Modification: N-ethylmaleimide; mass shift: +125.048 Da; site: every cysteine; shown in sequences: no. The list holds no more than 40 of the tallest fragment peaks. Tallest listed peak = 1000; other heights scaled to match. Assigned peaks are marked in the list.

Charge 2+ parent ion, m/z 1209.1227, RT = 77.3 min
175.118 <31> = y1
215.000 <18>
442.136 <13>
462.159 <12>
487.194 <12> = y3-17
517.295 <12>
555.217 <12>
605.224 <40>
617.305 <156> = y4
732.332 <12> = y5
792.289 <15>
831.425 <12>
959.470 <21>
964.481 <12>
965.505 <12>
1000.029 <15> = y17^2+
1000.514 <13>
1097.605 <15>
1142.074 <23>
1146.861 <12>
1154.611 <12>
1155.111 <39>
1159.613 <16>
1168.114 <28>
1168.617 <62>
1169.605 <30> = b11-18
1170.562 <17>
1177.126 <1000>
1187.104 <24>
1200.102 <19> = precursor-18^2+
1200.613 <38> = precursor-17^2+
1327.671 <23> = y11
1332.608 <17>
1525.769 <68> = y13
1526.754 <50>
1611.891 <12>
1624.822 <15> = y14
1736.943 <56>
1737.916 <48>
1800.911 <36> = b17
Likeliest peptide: LTGM[+15.9949]AFRVPTPNVSVVDLTCR
Estimated confidence: highly likely
Modified residues: oxidation on M4 | Elemental formula: C105H173N29O32S2 | Calculated mass: 2416.2243 Da | Error: +2.7 ppm | Matched intensity: 22% | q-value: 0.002 | Observed mass: 2416.231 Da | Order not shown by the fragments: L1-M4, A5-R7, P9-T10, P11-V16, L18-C20

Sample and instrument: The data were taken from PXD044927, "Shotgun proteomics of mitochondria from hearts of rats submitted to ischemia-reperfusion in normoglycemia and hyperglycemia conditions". The sample is from Rattus norvegicus. Sample details: material: cardiac mitochondria; treatment: ex vivo ischemia-reperfusion; medium: hyperglycemic Krebs-Henseleit buffer. The protease used was trypsin. Run on Q Exactive HF.